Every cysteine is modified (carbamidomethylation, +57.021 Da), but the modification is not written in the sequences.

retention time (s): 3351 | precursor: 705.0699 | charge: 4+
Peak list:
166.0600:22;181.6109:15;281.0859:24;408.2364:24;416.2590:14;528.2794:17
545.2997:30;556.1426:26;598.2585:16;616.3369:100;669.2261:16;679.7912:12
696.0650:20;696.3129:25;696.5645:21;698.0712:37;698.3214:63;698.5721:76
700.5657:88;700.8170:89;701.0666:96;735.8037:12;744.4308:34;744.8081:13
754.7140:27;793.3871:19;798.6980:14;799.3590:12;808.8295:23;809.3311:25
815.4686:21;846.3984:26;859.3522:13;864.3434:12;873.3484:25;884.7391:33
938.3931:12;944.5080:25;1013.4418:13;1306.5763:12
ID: [+27.9949]-HDCDLLREQYEEEQEAKAELQR
Match confidence: 80%
Explained peaks:
ion	m/z
b1	166.06
b2	281.09
y7++	408.24
y3	416.26
y4-NH3	528.28
y4	545.30
b4	556.14
b9++	598.26
y5	616.34
b5	669.23
b10++	679.79
precursor-H2O++++	700.57
precursor-NH3++++	700.82
precursor-NH3++++ M+1	701.07
b11-NH3++	735.80
y6	744.43
y18+++	754.71
b12++	808.83
b12++ M+1	809.33
y7	815.47
y20+++	846.40
b13-H2O++	864.34
b13++	873.35
y21+++	884.74
y8	944.51

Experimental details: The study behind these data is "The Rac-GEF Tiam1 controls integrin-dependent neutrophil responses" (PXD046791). The sample was taken from Mus musculus. Conditions of this sample: material: neutrophils; treatment: fMLP; bait GST-Rac1-G15A; extract: GST-Rac1-G15A pull-down, high-pH reversed-phase fractions. The proteins had been digested by trypsin. Setup: Orbitrap Fusion Lumos, HCD.